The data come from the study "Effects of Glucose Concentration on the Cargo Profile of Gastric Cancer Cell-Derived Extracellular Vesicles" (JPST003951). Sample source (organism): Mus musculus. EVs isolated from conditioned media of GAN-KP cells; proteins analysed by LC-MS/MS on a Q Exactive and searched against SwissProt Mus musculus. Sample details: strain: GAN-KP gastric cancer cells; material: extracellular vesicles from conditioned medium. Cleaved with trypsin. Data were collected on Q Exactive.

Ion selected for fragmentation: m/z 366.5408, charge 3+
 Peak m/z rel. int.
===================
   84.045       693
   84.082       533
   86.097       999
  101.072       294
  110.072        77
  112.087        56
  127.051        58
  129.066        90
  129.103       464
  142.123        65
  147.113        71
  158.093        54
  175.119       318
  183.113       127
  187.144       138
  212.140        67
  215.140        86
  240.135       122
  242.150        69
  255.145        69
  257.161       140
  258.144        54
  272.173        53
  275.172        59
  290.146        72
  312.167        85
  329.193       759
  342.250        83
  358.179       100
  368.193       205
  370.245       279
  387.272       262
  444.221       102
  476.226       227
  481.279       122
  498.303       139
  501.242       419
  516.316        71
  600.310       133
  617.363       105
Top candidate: KGALQVGDGPR
Assignment confidence: almost certain, 99%
Also possible: none
Backbone bonds with an ion: 8 of 10
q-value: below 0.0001
Species: Mus musculus
Residues whose order the peaks leave open: K1-A3
Labelled peaks:
175.119,y1+
272.173,y2+
329.193,y3+
444.221,y4+
501.242,y5+
600.310,y6+
257.161,b3+
370.245,b4+
498.303,b5+
158.093,y1-NH3+
255.145,y2-NH3+
312.167,y3-NH3+
240.135,b3-NH3+
481.279,b5-NH3+
342.250,a4+
129.066,int(GA)
242.150,int(LQ)
84.045,imm Q-NH3
84.082,imm K-NH3
86.097,imm L/I
101.072,imm Q
112.087,imm R-NH3